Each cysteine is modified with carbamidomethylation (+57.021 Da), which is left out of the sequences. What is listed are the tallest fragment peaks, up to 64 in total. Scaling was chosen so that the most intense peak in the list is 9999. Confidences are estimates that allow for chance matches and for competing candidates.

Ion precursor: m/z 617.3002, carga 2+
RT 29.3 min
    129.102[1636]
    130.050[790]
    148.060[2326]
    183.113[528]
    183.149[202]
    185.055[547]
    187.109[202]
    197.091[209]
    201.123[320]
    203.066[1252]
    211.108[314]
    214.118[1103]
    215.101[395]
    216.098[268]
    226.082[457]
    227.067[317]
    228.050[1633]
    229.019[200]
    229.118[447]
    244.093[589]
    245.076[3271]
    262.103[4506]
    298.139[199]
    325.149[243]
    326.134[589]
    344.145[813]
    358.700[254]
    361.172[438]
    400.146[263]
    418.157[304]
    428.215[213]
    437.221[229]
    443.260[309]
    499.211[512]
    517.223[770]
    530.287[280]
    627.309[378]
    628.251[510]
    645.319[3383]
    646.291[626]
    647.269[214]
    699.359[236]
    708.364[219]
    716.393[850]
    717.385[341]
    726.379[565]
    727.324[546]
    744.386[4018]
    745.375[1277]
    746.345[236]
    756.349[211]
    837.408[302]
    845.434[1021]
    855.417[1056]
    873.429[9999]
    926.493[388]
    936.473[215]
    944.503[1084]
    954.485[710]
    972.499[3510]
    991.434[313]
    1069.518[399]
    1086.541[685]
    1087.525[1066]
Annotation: y1-H2O at 130.050, y1 at 148.060, SD-H2O internal at 185.055, DV-CO internal at 187.109, VE-CO internal at 201.123, SD internal at 203.066, VE-H2O internal at 211.108, VN internal at 214.118, DV internal at 215.101, GGT internal at 216.098, VE internal at 229.118, y2-H2O at 244.093, y2-NH3 at 245.076, y2 at 262.103, y3-NH3 at 344.145, y3 at 361.172, b9-H2O²⁺ at 428.215, b9²⁺ at 437.221, b5 at 443.260, b6 at 530.287, b7-H2O at 627.309, b7 at 645.319, a8 at 716.393, b8-H2O at 726.379, b8 at 744.386, a9 at 845.434, b9-H2O at 855.417, b9 at 873.429, a10 at 944.503, b10-H2O at 954.485, b10 at 972.499, b11-NH3 at 1069.518, b11 at 1086.541
Leading candidate: KVGGTSDVEVNE
Certainty: almost certain
Precursor error: -2.1 ppm | Matched intensity: 75% | Taxon: Homo sapiens | Measured neutral mass: 1232.586 Da | Order not shown by the fragments: K1-T5

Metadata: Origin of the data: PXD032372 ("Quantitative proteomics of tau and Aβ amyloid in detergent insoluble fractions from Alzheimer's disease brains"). The sample originates from Homo sapiens. Sample conditions: material: frontal cortex; clinical group: Alzheimer's disease. Cleaved with Lys-N. Run on Orbitrap Eclipse, fragmented with HCD.